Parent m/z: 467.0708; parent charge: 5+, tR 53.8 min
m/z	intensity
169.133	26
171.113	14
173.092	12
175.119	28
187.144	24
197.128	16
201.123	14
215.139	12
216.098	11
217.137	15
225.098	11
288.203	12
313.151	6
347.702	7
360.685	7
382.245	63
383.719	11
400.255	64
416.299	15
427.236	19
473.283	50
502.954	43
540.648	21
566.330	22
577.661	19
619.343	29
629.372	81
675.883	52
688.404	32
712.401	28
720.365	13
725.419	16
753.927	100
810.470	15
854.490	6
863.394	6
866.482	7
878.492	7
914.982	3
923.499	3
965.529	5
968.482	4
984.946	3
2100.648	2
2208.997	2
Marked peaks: 175.119 y1; 473.283 y4; 629.372 y6; 383.719 y7^2+; 427.236 y8^2+; 968.482 y9; 619.343 y11^2+; 675.883 y12^2+; 725.419 y13^2+; 753.927 y14^2+; 502.954 y14^3+; 810.470 y15^2+; 540.648 y15^3+; 400.255 b4; 712.401 b7; 382.245 b4-H2O; 566.330 b6-H2O; 347.702 b7-H2O^2+; 171.113 GL internal; 187.144 LT-CO internal; 197.128 LT-H2O internal; 215.139 LT internal; 216.098 SQ internal; 225.098 SH internal; 313.151 PSQ internal
Proposed sequence: KGLTPSQIGVILRDSHGVAQVR
Match confidence: 0.99
Also possible: none in contention
Modified residues: none
Chemical formula: C101H175N33O30
Calculated monoisotopic mass: 2330.3183 Da
Matched intensity: 78%
Bonds covered: 12 of 21
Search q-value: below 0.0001
Protein match: Small ribosomal subunit protein uS15 (Rps13, P62301)
Protein positions: 43-64
Residues the ladder does not order: K1-T4, P5-Q7, L12-R13, G17-V18, A19-V21

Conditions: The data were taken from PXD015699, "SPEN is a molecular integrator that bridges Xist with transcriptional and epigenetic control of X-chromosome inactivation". Material from Mus musculus was analysed. The sample: material: nuclear extract; extract: GFP-trap immunoprecipitate. Cleavage enzyme: trypsin. Acquisition details: instrument Q Exactive HF-X, fragmentation HCD.